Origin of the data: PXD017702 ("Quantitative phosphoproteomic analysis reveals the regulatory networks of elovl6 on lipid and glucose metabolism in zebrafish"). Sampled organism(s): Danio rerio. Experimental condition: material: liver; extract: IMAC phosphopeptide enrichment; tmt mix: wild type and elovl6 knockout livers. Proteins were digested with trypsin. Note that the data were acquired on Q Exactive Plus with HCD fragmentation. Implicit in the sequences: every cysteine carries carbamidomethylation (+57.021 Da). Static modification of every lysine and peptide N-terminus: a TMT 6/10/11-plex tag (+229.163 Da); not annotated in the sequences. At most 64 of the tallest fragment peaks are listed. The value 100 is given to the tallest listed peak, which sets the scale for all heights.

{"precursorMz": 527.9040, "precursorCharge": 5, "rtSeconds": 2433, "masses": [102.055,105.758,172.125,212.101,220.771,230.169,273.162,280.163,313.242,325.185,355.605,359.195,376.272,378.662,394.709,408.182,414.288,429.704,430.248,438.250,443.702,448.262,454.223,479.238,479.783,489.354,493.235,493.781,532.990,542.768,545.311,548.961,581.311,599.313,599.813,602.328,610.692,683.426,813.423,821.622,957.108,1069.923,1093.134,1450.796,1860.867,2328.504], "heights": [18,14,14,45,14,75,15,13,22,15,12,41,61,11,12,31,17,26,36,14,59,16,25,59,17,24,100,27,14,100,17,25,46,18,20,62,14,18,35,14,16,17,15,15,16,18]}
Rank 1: RFS(ph)DAVVIPPPRPPPPNIK
Conf.: confident, 99%
Alternative assignments: -
Calculated monoisotopic mass: 2634.4817 Da
Explained intensity: 57%
Backbone bonds with an ion: 9 of 18
Protein: Non-receptor tyrosine-protein kinase TNK1 isoform X1 (tnk1, A0A8M2BJK0)
Protein positions: 537-555
Order not fixed by the main ion series: R1-D4, P9-R12, P14-N17
Explained peaks: 376.272 = y1, 489.354 = y2, 408.182 = b4²⁺, 443.702 = b5²⁺, 493.235 = b6²⁺, 542.768 = b7²⁺, 599.313 = b8²⁺, 548.961 = b12³⁺, 581.311 = b13³⁺, 683.426 = y4-NH3, 359.195 = b4-H3PO4²⁺, 394.709 = b5-H3PO4²⁺, 493.781 = b7-H3PO4²⁺, 212.101 = internal PN, 325.185 = internal PNI, 448.262 = internal PPPR, 545.311 = internal PPPRP, 230.169 = intact tag, 599.813 = b8²⁺ iso1